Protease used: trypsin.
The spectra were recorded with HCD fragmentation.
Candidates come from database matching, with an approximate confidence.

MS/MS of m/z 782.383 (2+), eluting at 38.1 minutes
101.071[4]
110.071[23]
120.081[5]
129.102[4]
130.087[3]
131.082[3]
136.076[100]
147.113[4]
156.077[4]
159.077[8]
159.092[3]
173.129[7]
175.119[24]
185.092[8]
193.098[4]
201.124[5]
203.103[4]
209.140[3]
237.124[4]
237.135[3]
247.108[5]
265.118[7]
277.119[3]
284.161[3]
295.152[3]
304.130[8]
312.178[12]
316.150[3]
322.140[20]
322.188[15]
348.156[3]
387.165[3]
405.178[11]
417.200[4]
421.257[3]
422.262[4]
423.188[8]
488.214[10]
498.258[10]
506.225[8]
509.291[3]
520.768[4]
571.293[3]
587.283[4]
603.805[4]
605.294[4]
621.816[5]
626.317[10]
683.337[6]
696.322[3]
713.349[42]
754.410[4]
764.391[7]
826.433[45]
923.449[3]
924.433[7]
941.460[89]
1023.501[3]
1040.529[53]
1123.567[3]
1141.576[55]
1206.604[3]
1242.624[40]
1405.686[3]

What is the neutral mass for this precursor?
From (m/z − 1.00728) × 2 we get 1562.751 Da.

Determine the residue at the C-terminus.
Arginine, R.

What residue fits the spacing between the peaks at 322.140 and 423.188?
For a gap of 101.048, the match is threonine (T), with residue mass 101.048.

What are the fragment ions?
175.119,y1
312.178,y2
498.258,y3
626.317,y4
713.349,y5
826.433,y6
941.460,y7
1040.529,y8
520.768,y8²⁺
1141.576,y9
571.293,y9²⁺
1242.624,y10
621.816,y10²⁺
1405.686,y11
159.077,b2
322.140,b3
423.188,b4
295.152,y2-NH3
696.322,y5-NH3
923.449,y7-H2O
924.433,y7-NH3
1023.501,y8-NH3
1123.567,y9-H2O
304.130,b3-H2O
405.178,b4-H2O
506.225,b5-H2O
605.294,b6-H2O
131.082,a2
173.129,internal-TV-CO
185.092,internal-TT-H2O
201.124,internal-TV
203.103,internal-TT
237.124,internal-YT-CO
247.108,internal-YT-H2O
265.118,internal-YT
316.150,internal-TVD
417.200,internal-TTVD
101.071,imm Q
110.071,imm H
136.076,imm Y
159.092,imm W

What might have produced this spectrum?
TGYTTVDISQWHR
Confidence: 99%